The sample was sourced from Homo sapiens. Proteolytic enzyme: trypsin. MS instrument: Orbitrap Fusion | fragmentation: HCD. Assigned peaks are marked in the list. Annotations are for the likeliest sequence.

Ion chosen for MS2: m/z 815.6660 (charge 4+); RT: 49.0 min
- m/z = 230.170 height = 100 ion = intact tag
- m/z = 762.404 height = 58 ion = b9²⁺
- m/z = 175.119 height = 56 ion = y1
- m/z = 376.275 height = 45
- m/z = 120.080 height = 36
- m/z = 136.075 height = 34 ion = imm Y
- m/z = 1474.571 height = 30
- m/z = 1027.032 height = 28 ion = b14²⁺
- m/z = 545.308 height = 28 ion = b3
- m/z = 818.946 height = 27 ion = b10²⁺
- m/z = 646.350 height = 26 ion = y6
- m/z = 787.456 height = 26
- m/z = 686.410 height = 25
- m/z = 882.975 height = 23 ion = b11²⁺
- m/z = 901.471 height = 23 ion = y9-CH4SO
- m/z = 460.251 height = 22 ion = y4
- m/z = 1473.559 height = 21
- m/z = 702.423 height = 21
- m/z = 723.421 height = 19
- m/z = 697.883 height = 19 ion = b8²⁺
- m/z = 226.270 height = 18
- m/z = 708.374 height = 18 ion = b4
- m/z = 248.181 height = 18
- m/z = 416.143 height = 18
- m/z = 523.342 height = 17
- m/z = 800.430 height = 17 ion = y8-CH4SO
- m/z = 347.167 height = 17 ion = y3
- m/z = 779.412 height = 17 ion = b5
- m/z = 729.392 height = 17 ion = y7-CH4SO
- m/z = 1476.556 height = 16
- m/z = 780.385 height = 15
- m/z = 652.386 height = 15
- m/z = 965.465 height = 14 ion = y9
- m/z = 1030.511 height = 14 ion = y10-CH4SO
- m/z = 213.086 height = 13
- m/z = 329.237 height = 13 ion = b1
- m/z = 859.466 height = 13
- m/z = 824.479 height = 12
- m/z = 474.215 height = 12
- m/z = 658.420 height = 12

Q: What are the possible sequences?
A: [+229.1629]-VTDYAEEK[+229.1629]EIQSSNLETAM[+15.9949]SVIGDR
ID confidence: confident
Lower-ranked matches: none in contention

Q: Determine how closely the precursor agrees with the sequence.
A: Expected m/z 815.6656; deviation +0.5 ppm.